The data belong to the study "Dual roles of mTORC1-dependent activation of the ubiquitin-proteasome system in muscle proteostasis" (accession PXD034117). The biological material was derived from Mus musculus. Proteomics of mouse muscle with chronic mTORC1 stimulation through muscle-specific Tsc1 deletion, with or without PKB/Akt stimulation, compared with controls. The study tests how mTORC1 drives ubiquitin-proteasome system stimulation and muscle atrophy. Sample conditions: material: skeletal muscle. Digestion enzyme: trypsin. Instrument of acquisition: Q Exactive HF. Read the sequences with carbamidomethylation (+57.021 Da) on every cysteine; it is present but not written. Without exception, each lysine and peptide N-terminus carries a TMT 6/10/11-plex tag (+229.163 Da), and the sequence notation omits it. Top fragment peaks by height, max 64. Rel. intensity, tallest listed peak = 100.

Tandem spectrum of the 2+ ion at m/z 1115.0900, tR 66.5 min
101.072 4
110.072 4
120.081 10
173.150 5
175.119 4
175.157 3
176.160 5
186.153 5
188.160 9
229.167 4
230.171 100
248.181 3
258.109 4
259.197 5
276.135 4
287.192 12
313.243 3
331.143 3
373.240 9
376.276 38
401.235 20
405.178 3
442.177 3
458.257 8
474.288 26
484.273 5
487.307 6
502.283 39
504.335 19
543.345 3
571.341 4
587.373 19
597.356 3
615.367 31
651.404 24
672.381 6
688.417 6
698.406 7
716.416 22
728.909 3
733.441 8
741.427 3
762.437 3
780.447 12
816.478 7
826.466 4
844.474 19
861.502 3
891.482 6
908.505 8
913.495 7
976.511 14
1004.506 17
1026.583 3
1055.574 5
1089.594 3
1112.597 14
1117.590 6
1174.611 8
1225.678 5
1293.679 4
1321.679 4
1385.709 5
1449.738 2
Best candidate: GNTLTQCLGFQEFQK
Probability correct: 99%
Mods: only the fixed ones | Formula: C93[13C]8H159N23[15N]2O29S | Theoretical neutral mass: 2228.1665 Da | Explained intensity: 86% | Protein's organism: Mus musculus
Matched peaks:
imm Q: 101.072
imm F: 120.081
intact tag: 230.171
int. QE: 258.109
a(1): 259.197
int. FQ: 276.135
b(1): 287.192
int. CLG: 331.143
a(2): 373.240
y(1): 376.276
b(2): 401.235
int. FQE: 405.178
a(3): 474.288
b(3)-H2O: 484.273
y(2)-NH3: 487.307
b(3): 502.283
y(2): 504.335
a(4): 587.373
b(4)-H2O: 597.356
b(4): 615.367
y(3): 651.404
a(5): 688.417
b(5)-H2O: 698.406
b(5): 716.416
y(4)-H2O: 762.437
y(4): 780.447
a(6): 816.478
b(6)-H2O: 826.466
b(6): 844.474
y(5)-NH3: 891.482
y(5): 908.505
a(7): 976.511
b(7): 1004.506
y(6): 1055.574
a(8): 1089.594
y(7): 1112.597
b(8): 1117.590
b(9): 1174.611
y(8): 1225.678
a(10): 1293.679
b(10): 1321.679
y(9): 1385.709
b(11): 1449.738